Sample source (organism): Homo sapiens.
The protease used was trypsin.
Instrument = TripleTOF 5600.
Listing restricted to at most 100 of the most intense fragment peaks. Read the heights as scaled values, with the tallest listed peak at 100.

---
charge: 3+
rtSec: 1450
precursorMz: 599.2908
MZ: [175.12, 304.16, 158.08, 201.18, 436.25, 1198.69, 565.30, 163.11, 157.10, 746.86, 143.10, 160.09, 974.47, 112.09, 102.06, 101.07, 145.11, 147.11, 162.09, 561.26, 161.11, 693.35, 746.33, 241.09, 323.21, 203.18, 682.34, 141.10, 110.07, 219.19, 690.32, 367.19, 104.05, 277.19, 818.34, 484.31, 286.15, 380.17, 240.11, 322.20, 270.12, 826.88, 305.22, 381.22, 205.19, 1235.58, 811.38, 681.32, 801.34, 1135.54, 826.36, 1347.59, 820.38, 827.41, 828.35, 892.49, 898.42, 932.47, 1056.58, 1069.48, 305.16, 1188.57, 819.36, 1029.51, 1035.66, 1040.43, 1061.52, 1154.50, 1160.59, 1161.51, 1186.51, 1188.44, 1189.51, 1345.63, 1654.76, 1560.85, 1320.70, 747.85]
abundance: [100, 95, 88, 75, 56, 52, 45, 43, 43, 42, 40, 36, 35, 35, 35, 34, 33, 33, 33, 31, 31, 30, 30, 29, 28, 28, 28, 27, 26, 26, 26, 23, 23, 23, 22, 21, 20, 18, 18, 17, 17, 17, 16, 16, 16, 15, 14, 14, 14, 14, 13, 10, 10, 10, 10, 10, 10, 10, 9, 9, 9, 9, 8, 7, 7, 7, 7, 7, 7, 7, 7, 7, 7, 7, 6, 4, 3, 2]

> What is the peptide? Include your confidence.
#1 [iTRAQ8plex]-MEQERQEQEER	near certain, 99%

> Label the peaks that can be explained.
102.06 [imm(E)], 104.05 [imm(M)], 112.09 [imm(R-17)], 175.12 [y(1)], 286.15 [y(2)-18], 304.16 [y(2)], 305.22 [cleaved tag], 436.25 [b(1)], 561.26 [y(4)], 565.30 [b(2)], 682.34 [b(8)(2+)], 690.32 [y(5)], 693.35 [b(3)], 746.86 [b(9)(2+)], 801.34 [y(6)-17], 811.38 [b(10)(2+)], 974.47 [y(7)], 1235.58 [b(7)], 1345.63 [b(8)-18]

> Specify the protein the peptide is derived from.
Drebrin (DBN1, Q16643), residues 211 to 221.

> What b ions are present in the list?
b1, b2, b3, b7, b8, b9 and b10.

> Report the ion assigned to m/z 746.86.
At m/z 746.86: b(9)(2+), corresponding to the first 9 residues (MEQERQEQE), charge 2+.

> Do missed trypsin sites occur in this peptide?
1, on the C-terminal side of R5.